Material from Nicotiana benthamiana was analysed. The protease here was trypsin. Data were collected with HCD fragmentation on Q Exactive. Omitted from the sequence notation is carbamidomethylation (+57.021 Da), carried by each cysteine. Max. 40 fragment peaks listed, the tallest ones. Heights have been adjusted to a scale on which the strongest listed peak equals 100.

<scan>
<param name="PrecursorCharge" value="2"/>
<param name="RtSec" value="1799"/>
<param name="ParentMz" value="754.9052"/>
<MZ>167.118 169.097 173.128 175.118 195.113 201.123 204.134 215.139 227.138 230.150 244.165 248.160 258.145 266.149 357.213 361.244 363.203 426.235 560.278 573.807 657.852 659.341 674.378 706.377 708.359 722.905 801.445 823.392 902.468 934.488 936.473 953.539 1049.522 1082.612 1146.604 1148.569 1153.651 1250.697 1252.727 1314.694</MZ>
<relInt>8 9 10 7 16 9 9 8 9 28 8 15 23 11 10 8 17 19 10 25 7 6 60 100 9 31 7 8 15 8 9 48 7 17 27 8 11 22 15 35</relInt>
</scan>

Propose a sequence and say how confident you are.
PPPAPLLDM[Oxidation]AELTK
Match probability: 99%

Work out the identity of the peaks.
167.12	a2+
169.10	int(PA)
195.11	b2+
215.14	int(LT)
230.15	y2-H2O+
248.16	y2+
266.15	int(PPA)
361.24	y3+
363.20	b4+
573.81	y10++
657.85	y12++
674.38	y13-CH4SO++
706.38	y13++
708.36	y6+
722.91	prec-CH4SO++
801.45	b8+
823.39	y7+
936.47	y8+
1082.61	y10-CH4SO+
1146.60	y10+
1148.57	b11+
1153.65	y11-CH4SO+
1250.70	y12-CH4SO+
1314.69	y12+

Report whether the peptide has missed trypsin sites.
None were missed.

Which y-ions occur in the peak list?
y2, y3, y6, y7, y8, y10, y12 and y13.

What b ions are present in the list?
b2, b4, b8 and b11.